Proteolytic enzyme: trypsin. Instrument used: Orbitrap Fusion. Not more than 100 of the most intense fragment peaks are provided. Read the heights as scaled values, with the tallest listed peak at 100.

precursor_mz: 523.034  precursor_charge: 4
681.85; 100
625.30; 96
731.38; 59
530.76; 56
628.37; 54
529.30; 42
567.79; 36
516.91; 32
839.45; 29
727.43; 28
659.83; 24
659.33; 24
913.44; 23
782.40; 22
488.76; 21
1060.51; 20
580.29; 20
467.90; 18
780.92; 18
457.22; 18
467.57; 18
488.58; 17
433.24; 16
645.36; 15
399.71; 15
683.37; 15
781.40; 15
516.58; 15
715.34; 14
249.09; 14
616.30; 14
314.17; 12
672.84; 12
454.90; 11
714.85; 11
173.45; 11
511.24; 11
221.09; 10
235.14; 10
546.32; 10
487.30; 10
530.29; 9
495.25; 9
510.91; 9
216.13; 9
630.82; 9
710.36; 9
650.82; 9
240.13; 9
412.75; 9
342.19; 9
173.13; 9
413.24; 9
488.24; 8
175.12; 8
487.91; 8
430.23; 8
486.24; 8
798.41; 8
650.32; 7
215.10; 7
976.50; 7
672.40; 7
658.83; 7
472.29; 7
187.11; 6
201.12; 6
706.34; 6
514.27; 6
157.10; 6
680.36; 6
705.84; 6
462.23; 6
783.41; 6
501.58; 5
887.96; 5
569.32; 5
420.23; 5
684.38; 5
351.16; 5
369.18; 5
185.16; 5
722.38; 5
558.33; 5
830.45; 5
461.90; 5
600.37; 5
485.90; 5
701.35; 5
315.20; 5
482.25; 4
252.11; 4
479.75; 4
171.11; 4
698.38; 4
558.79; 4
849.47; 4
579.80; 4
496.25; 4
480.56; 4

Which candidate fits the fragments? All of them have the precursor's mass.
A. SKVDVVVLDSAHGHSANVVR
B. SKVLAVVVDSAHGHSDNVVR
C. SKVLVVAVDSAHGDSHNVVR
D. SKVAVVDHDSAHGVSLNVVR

Option A.

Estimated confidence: confident, 99%
Fragment ions: y1 (175.12) | y4 (487.30) | y5 (558.33) | y6 (645.36) | y8 (839.45) | y8 2+ (420.23) | y9 (976.50) | y9 2+ (488.76) | y11 2+ (567.79) | y12 2+ (625.30) | y13 2+ (681.85) | y13 3+ (454.90) | y14 2+ (731.38) | y15 2+ (780.92) | y16 2+ (830.45) | y17 2+ (887.96) | b2 (216.13) | b3 (315.20) | b4 (430.23) | b5 (529.30) | b6 (628.37) | b7 (727.43) | b14 3+ (482.25) | y9-H2O 2+ (479.75) | y11-H2O 2+ (558.79) | y12-H2O 2+ (616.30) | y13-H2O 2+ (672.84) | a6 (600.37) | internal VD-CO (187.11) | internal VD (215.10) | internal VDV (314.17) | internal VDVV (413.24)